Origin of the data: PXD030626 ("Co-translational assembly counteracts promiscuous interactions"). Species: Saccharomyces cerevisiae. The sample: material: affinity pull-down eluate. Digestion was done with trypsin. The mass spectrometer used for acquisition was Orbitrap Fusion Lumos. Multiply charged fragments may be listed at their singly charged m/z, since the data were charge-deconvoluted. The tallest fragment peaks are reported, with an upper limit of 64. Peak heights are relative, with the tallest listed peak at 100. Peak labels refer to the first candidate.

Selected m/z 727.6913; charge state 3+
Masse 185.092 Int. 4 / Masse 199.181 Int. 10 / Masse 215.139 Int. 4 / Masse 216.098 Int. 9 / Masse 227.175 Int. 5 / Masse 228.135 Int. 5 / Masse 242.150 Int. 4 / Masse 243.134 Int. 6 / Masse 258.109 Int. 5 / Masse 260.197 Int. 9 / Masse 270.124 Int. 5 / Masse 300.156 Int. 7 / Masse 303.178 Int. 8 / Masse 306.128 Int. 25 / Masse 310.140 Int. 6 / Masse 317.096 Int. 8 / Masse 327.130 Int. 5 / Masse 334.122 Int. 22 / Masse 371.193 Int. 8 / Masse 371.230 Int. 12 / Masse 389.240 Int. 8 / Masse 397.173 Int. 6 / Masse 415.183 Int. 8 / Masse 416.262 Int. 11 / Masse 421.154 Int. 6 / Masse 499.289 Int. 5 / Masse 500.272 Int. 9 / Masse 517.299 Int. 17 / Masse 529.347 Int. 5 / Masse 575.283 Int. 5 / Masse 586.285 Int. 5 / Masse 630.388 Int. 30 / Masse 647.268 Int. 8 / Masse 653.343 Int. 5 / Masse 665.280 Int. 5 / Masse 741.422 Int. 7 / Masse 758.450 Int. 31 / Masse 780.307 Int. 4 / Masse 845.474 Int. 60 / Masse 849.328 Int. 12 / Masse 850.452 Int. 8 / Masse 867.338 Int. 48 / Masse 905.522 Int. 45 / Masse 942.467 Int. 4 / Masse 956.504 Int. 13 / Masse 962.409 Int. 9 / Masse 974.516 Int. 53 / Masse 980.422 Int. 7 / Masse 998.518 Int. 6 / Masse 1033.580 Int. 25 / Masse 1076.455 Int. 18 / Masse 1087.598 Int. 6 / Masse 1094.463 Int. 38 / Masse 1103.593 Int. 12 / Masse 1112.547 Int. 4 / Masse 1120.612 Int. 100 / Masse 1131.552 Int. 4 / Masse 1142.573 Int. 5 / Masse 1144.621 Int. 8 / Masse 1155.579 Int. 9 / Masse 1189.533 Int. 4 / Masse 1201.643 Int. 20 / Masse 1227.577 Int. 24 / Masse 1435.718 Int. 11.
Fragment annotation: 185.092 b2, 215.139 internal-LE-CO, 216.098 internal-SQ, 228.135 internal-IGG, 242.150 internal-QI, 243.134 internal-LE, 258.109 internal-QE, 260.197 y2, 300.156 internal-GLE, 371.193 internal-IQE, 371.230 y3-H2O, 389.240 y3, 397.173 b4-H2O, 415.183 b4, 499.289 y4-H2O, 500.272 y4-NH3, 517.299 y4, 630.388 y5, 647.268 b6-H2O, 665.280 b6, 741.422 y6-NH3, 845.474 y7, 849.328 b8-H2O, 867.338 b8, 956.504 y8-H2O, 962.409 b9-H2O, 974.516 y8, 980.422 b9, 1076.455 b11-H2O, 1087.598 y9, 1094.463 b11, 1144.621 y10, 1189.533 b12-H2O, 1201.643 y11
Peptide: SPTESYSDIGGLESQIQEIK (high)
Chemical formula: C93H149N23O37; Monoisotopic mass: 2180.0485 Da; Precursor error: +1.6 ppm; Explained intensity: 53%; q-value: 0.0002; Organism: Saccharomyces cerevisiae